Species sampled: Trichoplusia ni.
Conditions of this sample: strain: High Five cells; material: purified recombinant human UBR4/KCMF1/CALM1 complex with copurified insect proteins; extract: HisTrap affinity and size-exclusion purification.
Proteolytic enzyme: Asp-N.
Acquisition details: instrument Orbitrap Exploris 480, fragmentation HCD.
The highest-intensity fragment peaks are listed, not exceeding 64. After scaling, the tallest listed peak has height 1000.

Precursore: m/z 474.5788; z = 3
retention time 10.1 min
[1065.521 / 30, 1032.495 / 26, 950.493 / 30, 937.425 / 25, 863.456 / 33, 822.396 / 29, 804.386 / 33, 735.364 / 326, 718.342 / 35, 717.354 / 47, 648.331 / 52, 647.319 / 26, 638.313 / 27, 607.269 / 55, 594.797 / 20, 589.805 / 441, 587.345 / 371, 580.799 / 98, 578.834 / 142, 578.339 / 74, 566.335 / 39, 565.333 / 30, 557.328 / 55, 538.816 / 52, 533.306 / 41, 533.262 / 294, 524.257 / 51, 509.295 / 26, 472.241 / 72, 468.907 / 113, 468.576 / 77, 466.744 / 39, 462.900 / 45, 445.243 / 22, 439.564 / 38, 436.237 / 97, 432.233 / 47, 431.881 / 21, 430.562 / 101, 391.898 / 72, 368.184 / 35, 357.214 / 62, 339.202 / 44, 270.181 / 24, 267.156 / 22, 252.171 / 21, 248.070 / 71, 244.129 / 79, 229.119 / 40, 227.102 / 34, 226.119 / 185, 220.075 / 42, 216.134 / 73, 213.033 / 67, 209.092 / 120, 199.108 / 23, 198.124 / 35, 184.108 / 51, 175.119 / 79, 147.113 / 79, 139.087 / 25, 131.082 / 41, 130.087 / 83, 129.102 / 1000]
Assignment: DKLDSKSDRTEK
Assignment confidence: 0.99
Modified residues: none | Chemical formula: C57H100N18O24 | Calculated mass: 1420.7158 Da | Precursor mass error: -0.9 ppm | Share of listed intensity explained: 66% | Bonds covered: 9 of 11 | Protein match: Uncharacterized protein LOC113496134 (LOC113496134, A0A7E5VRY9) | Position in protein: 947-958 | Organism: Trichoplusia ni | Measured neutral mass: 1420.715 Da | Order not shown by the fragments: R9-E11
Labelled peaks:
147.113,y1
533.306,y4
267.156,y4²⁺
648.331,y5
735.364,y6
368.184,y6²⁺
863.456,y7
432.233,y7²⁺
950.493,y8
1065.521,y9
533.262,y9²⁺
589.805,y10²⁺
436.237,y11³⁺
244.129,b2
357.214,b3
472.241,b4
638.313,b11²⁺
129.102,y1-H2O
130.087,y1-NH3
717.354,y6-H2O
718.342,y6-NH3
466.744,y8-H2O²⁺
524.257,y9-H2O²⁺
580.799,y10-H2O²⁺
226.119,b2-H2O
227.102,b2-NH3
339.202,b3-H2O
216.134,a2
468.576,parent-H2O³⁺
468.907,parent-NH3³⁺
229.119,internal-LD